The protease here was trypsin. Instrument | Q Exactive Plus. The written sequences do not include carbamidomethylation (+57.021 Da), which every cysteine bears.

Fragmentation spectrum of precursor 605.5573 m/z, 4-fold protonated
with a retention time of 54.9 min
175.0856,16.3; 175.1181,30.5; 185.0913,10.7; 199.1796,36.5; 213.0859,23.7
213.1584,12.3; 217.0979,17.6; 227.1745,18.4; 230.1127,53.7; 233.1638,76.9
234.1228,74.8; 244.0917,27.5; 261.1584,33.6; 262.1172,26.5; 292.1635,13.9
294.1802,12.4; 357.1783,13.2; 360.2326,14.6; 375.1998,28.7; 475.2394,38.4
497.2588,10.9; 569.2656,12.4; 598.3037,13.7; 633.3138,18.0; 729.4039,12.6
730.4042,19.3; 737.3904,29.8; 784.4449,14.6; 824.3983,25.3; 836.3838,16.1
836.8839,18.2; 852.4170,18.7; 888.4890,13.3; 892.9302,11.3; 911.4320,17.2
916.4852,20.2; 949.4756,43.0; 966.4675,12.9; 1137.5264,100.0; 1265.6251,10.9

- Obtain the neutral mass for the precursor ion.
  Taking the proton mass 1.00728 off the m/z and then multiplying by 4 gives 2418.200 Da.

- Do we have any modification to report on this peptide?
  Negative.

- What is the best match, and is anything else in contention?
  1. NFLIFIDQYKPESPETHQGR [99%]

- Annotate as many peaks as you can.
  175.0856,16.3 ?; 175.1181,30.5 y1; 185.0913,10.7 internal-SP; 199.1796,36.5 internal-LI-CO; 213.0859,23.7 ?
213.1584,12.3 ?; 217.0979,17.6 ?; 227.1745,18.4 internal-LI; 230.1127,53.7 ?; 233.1638,76.9 internal-FL-CO
234.1228,74.8 a2; 244.0917,27.5 internal-DQ; 261.1584,33.6 internal-FL; 262.1172,26.5 b2; 292.1635,13.9 internal-YK
294.1802,12.4 ?; 357.1783,13.2 internal-IDQ; 360.2326,14.6 ?; 375.1998,28.7 b3; 475.2394,38.4 ?
497.2588,10.9 y4; 569.2656,12.4 y10++; 598.3037,13.7 y5; 633.3138,18.0 y11++; 729.4039,12.6 ?
730.4042,19.3 ?; 737.3904,29.8 ?; 784.4449,14.6 ?; 824.3983,25.3 y7; 836.3838,16.1 y14++
836.8839,18.2 y14++ 13C; 852.4170,18.7 ?; 888.4890,13.3 ?; 892.9302,11.3 y15++; 911.4320,17.2 y8
916.4852,20.2 ?; 949.4756,43.0 ?; 966.4675,12.9 y16++; 1137.5264,100.0 y10; 1265.6251,10.9 y11